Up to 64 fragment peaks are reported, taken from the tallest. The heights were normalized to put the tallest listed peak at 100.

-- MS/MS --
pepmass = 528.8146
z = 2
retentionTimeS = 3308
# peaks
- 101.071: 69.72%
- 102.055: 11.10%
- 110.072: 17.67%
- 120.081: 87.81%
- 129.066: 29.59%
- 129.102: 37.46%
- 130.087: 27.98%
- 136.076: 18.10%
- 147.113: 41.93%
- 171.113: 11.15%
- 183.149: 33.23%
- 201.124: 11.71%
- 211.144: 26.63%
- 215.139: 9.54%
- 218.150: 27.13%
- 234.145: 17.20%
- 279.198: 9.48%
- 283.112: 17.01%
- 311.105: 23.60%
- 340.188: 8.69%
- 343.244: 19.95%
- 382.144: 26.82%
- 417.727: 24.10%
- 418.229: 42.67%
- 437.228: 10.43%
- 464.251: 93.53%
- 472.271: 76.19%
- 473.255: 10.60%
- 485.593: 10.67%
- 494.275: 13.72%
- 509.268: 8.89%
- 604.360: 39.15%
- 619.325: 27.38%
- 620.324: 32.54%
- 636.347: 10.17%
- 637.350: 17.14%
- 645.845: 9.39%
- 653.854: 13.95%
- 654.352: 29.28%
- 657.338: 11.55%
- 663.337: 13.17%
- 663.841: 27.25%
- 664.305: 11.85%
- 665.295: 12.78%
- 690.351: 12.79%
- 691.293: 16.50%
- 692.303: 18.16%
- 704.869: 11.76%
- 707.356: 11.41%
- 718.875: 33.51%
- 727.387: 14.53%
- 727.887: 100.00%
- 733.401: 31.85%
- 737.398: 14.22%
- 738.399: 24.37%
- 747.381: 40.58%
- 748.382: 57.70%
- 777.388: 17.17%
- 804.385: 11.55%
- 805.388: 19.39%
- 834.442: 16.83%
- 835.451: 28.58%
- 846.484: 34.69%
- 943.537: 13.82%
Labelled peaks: 120.081 -> immonium F | 472.271 -> y8^2 | 147.113 -> y1 | 604.360 -> y5 | 129.102 -> y1-18 | 846.484 -> y7 | 183.149 -> a2 | 733.401 -> y6 | 130.087 -> y1-17 | 211.144 -> b2 | 943.537 -> y8 | 102.055 -> immonium E | 340.188 -> internal PIE
Top candidate: LPIEPRFGK [98%]
Modifications: none | Chemical formula: C50H81N13O12 | Theoretical neutral mass: 1055.6128 Da | Precursor error: +1.8 ppm | Bonds covered: 5 of 8 | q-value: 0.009 | Protein's organism: Mus musculus | Observed mass: 1055.615 Da | Residues the ladder does not order: P5-G8

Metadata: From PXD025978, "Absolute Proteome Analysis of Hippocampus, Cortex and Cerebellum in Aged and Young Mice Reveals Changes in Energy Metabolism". Species: Mus musculus. Recorded for this sample: strain: C57BL/10J; extract: SDS lysate, MED FASP LysC and trypsin digest. The peptides result from digestion with trypsin. The measurements used Q Exactive HF as the mass spectrometer and HCD for fragmentation.